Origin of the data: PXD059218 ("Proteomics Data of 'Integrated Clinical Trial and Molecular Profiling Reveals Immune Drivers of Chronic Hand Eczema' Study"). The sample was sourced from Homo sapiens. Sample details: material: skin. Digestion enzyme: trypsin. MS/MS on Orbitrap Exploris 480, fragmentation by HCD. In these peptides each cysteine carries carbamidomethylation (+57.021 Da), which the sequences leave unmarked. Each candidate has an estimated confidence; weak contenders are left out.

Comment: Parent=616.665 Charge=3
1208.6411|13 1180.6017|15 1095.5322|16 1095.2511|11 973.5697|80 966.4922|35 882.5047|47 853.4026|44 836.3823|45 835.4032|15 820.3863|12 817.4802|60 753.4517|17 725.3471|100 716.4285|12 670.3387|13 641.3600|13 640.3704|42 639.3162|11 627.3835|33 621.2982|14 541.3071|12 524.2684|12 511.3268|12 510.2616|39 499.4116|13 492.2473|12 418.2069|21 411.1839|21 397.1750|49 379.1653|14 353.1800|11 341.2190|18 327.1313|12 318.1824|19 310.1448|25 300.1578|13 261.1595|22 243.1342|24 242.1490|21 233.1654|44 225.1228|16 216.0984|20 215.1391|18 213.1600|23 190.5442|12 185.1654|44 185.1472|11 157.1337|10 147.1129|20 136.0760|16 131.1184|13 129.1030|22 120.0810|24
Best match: VLQGLEIELQSQLSM[Dioxidation]K
Probability: 0.90
Also possible: none close
PTMs: dioxidation on M15 | Formula: C79H138N20O28S | Calculated mass: 1846.9710 Da | Intensity explained: 61% | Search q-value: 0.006 | Protein's organism: Homo sapiens | Observed mass: 1846.973 Da
Peak annotations: y1 147.1129, y2 310.1448, y3 397.1750, y4 510.2616, y6 725.3471, y7 853.4026, y8 966.4922, y9 1095.5322, y10 1208.6411, b2 213.1600, b3 341.2190, b5 511.3268, b6 640.3704, b7 753.4517, b8 882.5047, y1-H2O 129.1030, y3-H2O 379.1653, y4-H2O 492.2473, y5-NH3 621.2982, y7-H2O 835.4032, y7-NH3 836.3823, y7-H2O 2+ 418.2069, a2 185.1654, internal LE-CO 215.1391, internal QS 216.0984, internal LE-H2O 225.1228, internal LQ 242.1490, internal LE 243.1342, internal GLE 300.1578